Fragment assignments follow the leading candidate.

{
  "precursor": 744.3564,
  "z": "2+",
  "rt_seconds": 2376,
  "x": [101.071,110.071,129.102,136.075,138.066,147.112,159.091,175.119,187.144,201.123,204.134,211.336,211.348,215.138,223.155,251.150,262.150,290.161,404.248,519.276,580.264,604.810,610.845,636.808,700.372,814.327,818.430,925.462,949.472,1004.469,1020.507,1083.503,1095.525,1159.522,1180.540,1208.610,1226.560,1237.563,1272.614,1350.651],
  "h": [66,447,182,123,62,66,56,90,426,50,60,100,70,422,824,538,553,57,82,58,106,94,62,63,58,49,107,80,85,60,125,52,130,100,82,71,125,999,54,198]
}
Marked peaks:
- y1 +R, 175.119
- y2 +S, 262.150
- y8, 818.430
- y9 +M, 949.472
- y10 +A, 1020.507
- y11 +C(cam), 1180.540
- y12 +G, 1237.563
- y13 +I, 1350.651
- b2 +HI, 251.150
- b8, 814.327
- b12, 1226.560
- b3-H2O, 290.161
- a2, 223.155
- imm H, 110.071
Matches:
1. HIGC(cam)AMSGLIADSR - confident, 99%
Mods: carbamidomethylation on C4
Calculated mass: 1486.7021 Da
Mass error: -2.6 ppm
Intensity explained: 61%
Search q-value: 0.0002
From protein: Proteasome subunit alpha type (LOC116305451, A0A6P8IZM9)
Observed mass: 1486.698 Da
Residues whose order the peaks leave open: S7-G8, L9-D12

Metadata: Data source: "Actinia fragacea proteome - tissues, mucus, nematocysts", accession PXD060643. This sample is of Actinia fragacea origin. Conditions of this sample: material: nematocysts; extract: SDT buffer protein extract, trypsin digest. Protein cleavage by trypsin. MS used: Q Exactive HF.